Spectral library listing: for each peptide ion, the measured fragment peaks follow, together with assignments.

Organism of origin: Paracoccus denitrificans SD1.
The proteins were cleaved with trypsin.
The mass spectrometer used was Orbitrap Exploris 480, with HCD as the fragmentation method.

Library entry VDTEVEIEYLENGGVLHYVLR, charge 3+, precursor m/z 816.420
169.097 16
175.118 68 y1
183.149 70
187.108 41 a2
201.123 30 int. EV-CO
203.103 28 int. TE-CO
211.144 16
213.087 29 int. TE-H2O
215.102 76 b2
215.140 32 int. EI-CO
227.175 15
229.117 55 int. EV
231.097 67 int. TE
243.133 57 int. EI
288.204 32 y2
293.112 15 int. EY
298.140 35 b3-H2O
316.151 43 b3
328.113 29 int. DTE-H2O
330.166 30 int. TEV
346.125 31 int. DTE
372.176 29 int. EIE
387.271 37 y3
406.197 15 int. IEY
427.181 46 b4-H2O
445.193 74 b4
459.206 14 int. TEVE
535.241 30 int. EIEY
544.262 14 b5
550.335 58 y4
564.320 26 y10²⁺
565.318 27
574.236 14
628.845 30 y11²⁺
685.383 47 y12²⁺
687.400 58 y5
765.430 14
766.911 49 y13²⁺
767.422 57
770.377 31
799.395 45
800.484 59 y6
821.564 31
822.933 47 y14-NH3²⁺
831.437 76 y14²⁺
879.470 53 y15-NH3²⁺
887.978 49 y15²⁺
902.013 15
924.467 28
943.988 27 y16-NH3²⁺
952.497 67 y16²⁺
956.564 32 y8
1002.034 42 y17²⁺
1013.596 85 y9
1066.039 14
1076.068 15
1119.079 84
1127.633 86 y10
1162.660 42
1175.597 15
1256.677 100 y11
1369.768 54 y12
1532.835 32 y13
1662.879 28
Est. probability: 99%

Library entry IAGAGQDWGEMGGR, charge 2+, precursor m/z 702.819
97.362 15
101.071 12 immonium Q
110.072 23
120.081 24
129.066 19 int. AG
129.102 12
157.134 42 a2
175.119 30 y1
185.129 43 b2
186.087 27 int. GQ
200.102 12 int. AGA
213.086 11
214.117 6
217.134 19
232.142 20 y2
239.113 12
242.150 77 b3
245.127 6
257.124 14 int. AGQ
270.107 14
272.169 13
285.192 21 a4
289.162 36 y3
301.112 6 int. GQD
313.184 14 b4
342.212 14
355.196 17
360.153 14
383.191 10
385.180 6
420.202 29 y4
502.263 18
530.256 11
549.242 12 y5
603.314 17
606.267 100 y6
610.756 13 y12²⁺
620.798 11
629.311 43
629.806 63
646.273 17 y13²⁺
659.309 11
684.328 19
690.356 36
693.821 20 parent-H2O²⁺
694.330 20
716.322 7
792.345 83 y7
804.388 17
805.379 30
875.432 23
876.417 49
907.370 93 y8
1035.425 23 y9
1045.512 17
1046.531 19
1092.453 91 y10
1132.507 11
1160.544 16
1161.551 30
1163.479 16 y11
1220.510 72 y12
1291.565 21
1292.529 15
Est. probability: 99%

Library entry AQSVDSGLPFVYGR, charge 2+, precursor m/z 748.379
110.614 3
123.395 5
123.507 2
144.074 4
144.185 2
155.080 2
159.113 8 int. SV-CO
166.050 6
172.108 3 a2
175.119 4 y1
183.076 31 b2-NH3
187.108 4 int. SV
200.103 64 b2
200.120 2
216.097 3 int. QS
232.140 13 y2
245.126 2 int. PF
252.098 4
260.086 2 int. DSG
269.124 35 b3-H2O
270.103 4
284.122 2 int. SVD-H2O
287.135 25 b3
297.155 2
302.135 4 int. SVD
323.170 3
340.198 6
344.195 3 int. PFV
345.173 2
351.168 4
358.206 2
368.193 12 b4-H2O
373.173 3 int. DSGL
395.204 22 y3
410.167 3
413.167 3
428.175 4
430.192 2 int. QSVD
444.209 2
466.194 2
483.218 2 b5-H2O
494.271 7 y4
501.228 2 b5
531.275 2
539.209 2
541.262 4
559.273 2
641.341 3 y5
703.857 4 y13-H2O²⁺
721.369 5 y6-NH3
722.361 2
730.375 2 a8
738.393 100 y6
740.357 3 b8-H2O
758.368 2 b8
851.476 9 y7
908.498 26 y8
995.531 45 y9
1092.551 3 y10-H2O
1093.540 2 y10-NH3
1110.557 71 y10
1209.627 22 y11
1278.637 3 y12-H2O
1296.658 65 y12
Est. probability: 99%

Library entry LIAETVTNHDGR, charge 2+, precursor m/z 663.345
97.364 15
102.055 10 immonium E
110.072 72 immonium H
120.081 8
122.169 3
129.103 17
130.087 3
136.075 4
138.066 4
140.688 3
147.113 4
173.092 4 int. AE-CO
175.119 11 y1
178.134 3
185.128 3 int. IA
199.180 100 a2
200.140 3
201.086 12 int. AE
223.156 64
227.175 46 b2
232.140 35 y2
251.150 69
298.212 21 b3
302.134 4 int. AET
304.176 9
322.188 4
347.167 12 y3
350.168 3
399.694 4 y7²⁺
450.221 9 y8²⁺
451.230 4
484.226 9 y4
505.737 3 y9-H2O²⁺
514.738 8 y9²⁺
541.257 9 y10-H2O²⁺
550.259 40 y10²⁺
598.270 11 y5
606.805 4 y11²⁺
607.308 5 y11²⁺ 13C
637.278 3
642.954 4
643.292 7
653.816 4
654.322 11
656.305 4
673.341 4
699.315 40 y6
766.343 3
798.383 22 y7
803.380 9
804.372 3
873.420 3
874.423 11
899.435 31 y8
976.479 8
995.439 4
1003.461 13
1028.478 20 y9
1073.505 22
1074.506 73
1082.483 4 y10-NH3
1099.512 67 y10
1175.285 3
1187.584 30
Est. probability: 99%

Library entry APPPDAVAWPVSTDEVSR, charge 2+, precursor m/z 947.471
141.102 68 a2
169.097 48 b2
173.129 4
175.119 16 y1
185.092 4
185.130 3
195.113 5 int. PP
240.135 9
244.093 16
266.151 14 b3
310.141 4 int. PPD
341.145 3
361.219 3 y3
373.152 3
381.179 4 int. PPDA
391.163 8
407.195 8 int. PPPD
471.295 3
478.229 5 b5
480.248 14 int. PPDAV
490.264 10 y4
520.209 3
521.082 31
551.286 8 int. PPDAVA
577.298 11 int. PPPDAV
620.348 4
623.345 9
623.847 12
648.339 13 b7
702.387 3
719.375 15 b8
737.372 3
738.376 3
755.862 10
793.381 4 y7
838.418 4
854.436 3 y16-H2O²⁺
863.427 100 y16²⁺
874.466 3
905.464 12 b9
911.949 49 y17²⁺
929.490 3
938.483 12 parent-H2O²⁺
938.972 5 parent-NH3²⁺
989.487 75 y9
989.665 3
1030.555 4
1149.622 8
1162.047 5
1175.570 29 y10
1244.687 11
1245.668 43
1246.649 77
1252.489 4
1345.695 11 y12
1416.740 14
1456.696 4
1457.690 9
1485.813 9
1509.715 9
1531.780 4
1628.792 37 y15
1630.838 5
1725.844 73 y16
Est. probability: 99%